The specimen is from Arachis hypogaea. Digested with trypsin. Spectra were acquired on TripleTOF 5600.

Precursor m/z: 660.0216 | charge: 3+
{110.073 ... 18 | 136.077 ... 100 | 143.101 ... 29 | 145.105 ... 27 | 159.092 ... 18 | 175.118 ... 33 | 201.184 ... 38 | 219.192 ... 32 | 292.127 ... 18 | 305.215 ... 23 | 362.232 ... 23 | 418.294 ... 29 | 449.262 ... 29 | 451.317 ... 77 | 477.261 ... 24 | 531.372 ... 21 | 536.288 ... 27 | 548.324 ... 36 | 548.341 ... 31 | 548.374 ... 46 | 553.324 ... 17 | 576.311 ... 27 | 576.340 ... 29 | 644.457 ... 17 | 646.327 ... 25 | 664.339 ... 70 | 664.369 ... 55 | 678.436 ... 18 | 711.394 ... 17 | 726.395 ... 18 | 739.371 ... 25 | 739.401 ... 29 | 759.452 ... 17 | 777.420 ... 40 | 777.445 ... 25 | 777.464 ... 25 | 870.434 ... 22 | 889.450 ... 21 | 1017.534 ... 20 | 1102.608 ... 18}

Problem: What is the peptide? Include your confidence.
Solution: (+304.21)-GSSQIIAQYYQFIR (prob. 0.99)

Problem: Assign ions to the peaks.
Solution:
136.077 → immonium Y
175.118 → y1
362.232 → b1
449.262 → b2
536.288 → b3
664.369 → b4
726.395 → y5
777.445 → b5
889.450 → y6
1017.534 → y7

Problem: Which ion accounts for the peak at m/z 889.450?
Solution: m/z 889.450 corresponds to y6, i.e. the last 6 residues (YYQFIR), charge 1+.